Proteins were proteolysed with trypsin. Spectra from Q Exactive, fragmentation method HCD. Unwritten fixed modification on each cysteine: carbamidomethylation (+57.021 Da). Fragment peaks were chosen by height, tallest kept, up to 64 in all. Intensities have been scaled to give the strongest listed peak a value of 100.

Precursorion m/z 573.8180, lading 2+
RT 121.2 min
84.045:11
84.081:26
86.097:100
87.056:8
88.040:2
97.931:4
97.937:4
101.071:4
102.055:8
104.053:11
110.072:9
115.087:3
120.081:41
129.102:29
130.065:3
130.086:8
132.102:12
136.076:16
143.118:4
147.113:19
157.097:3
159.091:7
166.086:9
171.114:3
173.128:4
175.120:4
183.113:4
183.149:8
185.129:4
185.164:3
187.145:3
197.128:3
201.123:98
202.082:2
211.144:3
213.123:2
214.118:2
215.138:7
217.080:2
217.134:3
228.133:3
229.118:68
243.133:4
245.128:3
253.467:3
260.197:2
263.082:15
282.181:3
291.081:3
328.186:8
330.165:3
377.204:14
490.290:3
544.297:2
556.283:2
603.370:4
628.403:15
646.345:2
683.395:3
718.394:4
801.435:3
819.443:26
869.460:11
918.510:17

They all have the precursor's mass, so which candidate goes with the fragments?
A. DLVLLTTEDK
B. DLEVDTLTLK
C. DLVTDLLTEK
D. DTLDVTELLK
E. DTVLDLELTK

(C)

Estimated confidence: near certain
Peak labels: {"E-H2O immonium": 84.045, "K-NH3 immonium": 84.081, "L/I immonium": 86.097, "a1+": 88.040, "E immonium": 102.055, "y1-H2O+": 129.102, "y1-NH3+": 130.086, "y1+": 147.113, "internal-LT-CO": 187.145, "internal-LT-H2O": 197.128, "a2+": 201.123, "internal-LT": 215.138, "internal-TD": 217.080, "b2+": 229.118, "b3+": 328.186, "internal-TDL": 330.165, "y3+": 377.204, "y4+": 490.290, "y5+": 603.370, "y6+": 718.394, "y7-H2O+": 801.435, "y7+": 819.443, "y8+": 918.510}